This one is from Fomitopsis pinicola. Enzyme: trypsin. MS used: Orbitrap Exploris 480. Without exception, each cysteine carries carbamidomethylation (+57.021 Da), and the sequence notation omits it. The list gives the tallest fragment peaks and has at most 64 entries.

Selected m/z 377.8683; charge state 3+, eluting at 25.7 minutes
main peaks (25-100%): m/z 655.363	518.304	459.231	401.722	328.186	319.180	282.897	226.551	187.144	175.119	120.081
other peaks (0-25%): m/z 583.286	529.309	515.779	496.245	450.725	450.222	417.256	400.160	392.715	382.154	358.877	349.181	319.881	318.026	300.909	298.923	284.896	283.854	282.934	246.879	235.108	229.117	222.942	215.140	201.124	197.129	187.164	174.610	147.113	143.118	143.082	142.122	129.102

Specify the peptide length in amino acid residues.
9 residues long.

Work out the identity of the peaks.
y1 = 175.119; y3 = 417.256; y4 = 518.304; y5 = 655.363; y5++ = 328.186; y6++ = 401.722; y7++ = 459.231; y8++ = 515.779; b2 = 215.140; y5-H2O++ = 319.180; y6-H2O++ = 392.715; y7-H2O++ = 450.222; y7-NH3++ = 450.725; b2-H2O = 197.129; a2 = 187.144; LD-CO internal = 201.124; LD internal = 229.117; DFH internal = 400.160; immonium F = 120.081

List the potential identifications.
#1 TLDFHTNKR (confidence 99%)

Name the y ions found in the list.
y1, y3, y4, y5, y6, y7 and y8.